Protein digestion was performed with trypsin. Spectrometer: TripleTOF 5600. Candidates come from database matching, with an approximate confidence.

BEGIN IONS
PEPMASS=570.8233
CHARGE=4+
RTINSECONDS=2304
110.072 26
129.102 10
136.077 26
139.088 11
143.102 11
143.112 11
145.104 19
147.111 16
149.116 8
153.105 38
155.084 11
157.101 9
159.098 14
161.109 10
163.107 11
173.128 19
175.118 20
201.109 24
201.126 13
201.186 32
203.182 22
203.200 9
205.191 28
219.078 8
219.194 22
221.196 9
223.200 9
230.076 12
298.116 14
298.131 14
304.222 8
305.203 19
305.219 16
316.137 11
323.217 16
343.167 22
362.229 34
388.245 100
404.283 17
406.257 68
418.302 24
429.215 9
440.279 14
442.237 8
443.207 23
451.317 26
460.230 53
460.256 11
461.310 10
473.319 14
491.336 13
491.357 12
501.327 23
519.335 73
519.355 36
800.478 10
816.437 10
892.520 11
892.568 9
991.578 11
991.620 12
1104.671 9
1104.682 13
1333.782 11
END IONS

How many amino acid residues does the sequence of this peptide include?
It has 15 residues.

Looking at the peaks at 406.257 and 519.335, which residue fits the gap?
That is a gap of 113.078, so it matches leucine or isoleucine (L/I) (residue mass 113.084).

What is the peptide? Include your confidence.
#1 (itraq8)-TIPMSINDIVK(itraq8)PGMR	0.90

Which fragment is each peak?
[(519.335, "b(2)"), (406.257, "b(1)"), (460.230, "y(4)"), (501.327, "b(2)-H2O"), (443.207, "y(4)-NH3"), (175.118, "y(1)"), (1104.682, "y(7)"), (991.620, "y(6)"), (491.357, "a(2)"), (892.520, "y(5)"), (1333.782, "y(9)"), (816.437, "b(5)-H2O"), (429.215, "int(IPMS)")]

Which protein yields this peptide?
J domain-containing protein (DNAJB4, A0ABI7XK80), residues 276 to 290.

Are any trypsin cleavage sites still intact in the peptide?
No.

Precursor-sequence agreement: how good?
We calculate m/z 570.8312, so the error is -13.8 ppm.